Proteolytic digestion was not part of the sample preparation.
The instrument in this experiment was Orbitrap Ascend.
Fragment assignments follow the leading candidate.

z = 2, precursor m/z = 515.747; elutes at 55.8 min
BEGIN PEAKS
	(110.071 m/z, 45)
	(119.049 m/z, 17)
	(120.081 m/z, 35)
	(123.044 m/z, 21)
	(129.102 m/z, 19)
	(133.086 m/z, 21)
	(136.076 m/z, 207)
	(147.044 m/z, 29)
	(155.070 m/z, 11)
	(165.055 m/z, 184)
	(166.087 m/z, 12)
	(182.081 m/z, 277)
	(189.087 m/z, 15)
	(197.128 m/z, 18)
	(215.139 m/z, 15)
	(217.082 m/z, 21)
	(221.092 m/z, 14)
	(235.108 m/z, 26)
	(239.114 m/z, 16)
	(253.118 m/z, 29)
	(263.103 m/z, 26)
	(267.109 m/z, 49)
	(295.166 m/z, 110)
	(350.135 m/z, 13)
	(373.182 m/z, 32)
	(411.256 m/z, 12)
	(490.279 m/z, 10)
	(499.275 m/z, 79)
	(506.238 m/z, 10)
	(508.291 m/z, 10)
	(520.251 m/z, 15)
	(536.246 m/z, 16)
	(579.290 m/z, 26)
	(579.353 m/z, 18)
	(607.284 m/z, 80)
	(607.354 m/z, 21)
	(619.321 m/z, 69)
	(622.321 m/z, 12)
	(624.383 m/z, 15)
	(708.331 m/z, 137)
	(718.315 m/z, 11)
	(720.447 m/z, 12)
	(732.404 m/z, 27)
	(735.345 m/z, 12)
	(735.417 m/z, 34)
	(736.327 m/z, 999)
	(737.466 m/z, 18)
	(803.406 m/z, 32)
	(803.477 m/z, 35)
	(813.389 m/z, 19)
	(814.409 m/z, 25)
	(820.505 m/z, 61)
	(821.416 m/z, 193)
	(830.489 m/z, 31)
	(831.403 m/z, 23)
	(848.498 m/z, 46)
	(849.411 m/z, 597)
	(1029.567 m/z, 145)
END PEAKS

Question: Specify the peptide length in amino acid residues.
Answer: Residue count: 8.

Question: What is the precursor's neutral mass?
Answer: 1029.479 Da. Working: subtract the proton mass 1.00728 from the m/z, then multiply by 2.

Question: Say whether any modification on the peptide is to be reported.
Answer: No reportable modification.

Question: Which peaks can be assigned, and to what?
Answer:
  182.081 y1
  295.166 y2
  814.409 y6
  217.082 b2
  373.182 b3
  536.246 b4
  607.284 b5
  736.327 b6
  849.411 b7
  718.315 b6-H2O
  831.403 b7-H2O
  189.087 a2
  579.290 a5
  708.331 a6
  821.416 a7
  235.108 internal YA
  520.251 internal ERYA
  136.076 imm(Y)

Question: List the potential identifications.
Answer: {"SERYAELY": "99%"}